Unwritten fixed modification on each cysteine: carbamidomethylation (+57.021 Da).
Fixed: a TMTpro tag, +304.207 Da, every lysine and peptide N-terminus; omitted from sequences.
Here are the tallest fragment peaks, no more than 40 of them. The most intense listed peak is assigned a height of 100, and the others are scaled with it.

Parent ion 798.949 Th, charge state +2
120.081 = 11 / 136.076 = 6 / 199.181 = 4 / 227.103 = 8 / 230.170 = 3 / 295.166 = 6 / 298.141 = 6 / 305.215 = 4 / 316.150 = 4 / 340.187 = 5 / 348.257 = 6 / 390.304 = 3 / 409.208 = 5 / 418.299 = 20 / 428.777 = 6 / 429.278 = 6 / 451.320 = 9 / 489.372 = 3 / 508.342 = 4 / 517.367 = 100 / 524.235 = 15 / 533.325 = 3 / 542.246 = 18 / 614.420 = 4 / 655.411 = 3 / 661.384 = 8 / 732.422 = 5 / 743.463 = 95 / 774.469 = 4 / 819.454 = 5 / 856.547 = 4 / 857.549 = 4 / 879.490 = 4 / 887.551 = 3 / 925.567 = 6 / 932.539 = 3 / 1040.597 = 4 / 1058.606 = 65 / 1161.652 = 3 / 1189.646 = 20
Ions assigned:
Y immonium	136.076
int. PE	227.103
y(2)	295.166
int. LSD-18	298.141
tag ion	305.215
int. LSD	316.150
int. PEL	340.187
a(1)	390.304
b(1)	418.299
a(2)	489.372
b(2)	517.367
int. PELSD	542.246
b(3)	614.420
b(4)	743.463
b(5)	856.547
b(6)-18	925.567
b(7)-18	1040.597
b(7)	1058.606
a(8)	1161.652
b(8)	1189.646
Proposed sequence: LVPELSDMIIY, 0.99
Molecular formula: C68[13C]7H122N12[15N]2O21S
Share of listed intensity explained: 77%
Measured neutral mass: 1595.883 Da
Cleavage: one end was not made by the enzyme
Order not shown by the fragments: S6-D7, I10-Y11

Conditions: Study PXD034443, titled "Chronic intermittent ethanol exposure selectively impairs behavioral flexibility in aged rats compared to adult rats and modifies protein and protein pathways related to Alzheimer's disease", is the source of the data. The sample comes from Rattus norvegicus. Recorded for this sample: material: hippocampus; time: young adult (8 weeks old at start); tmt mix: ethanol gavage and water gavage rats; fraction: 4. The digest was prepared with trypsin. Instrument used: Q Exactive HF.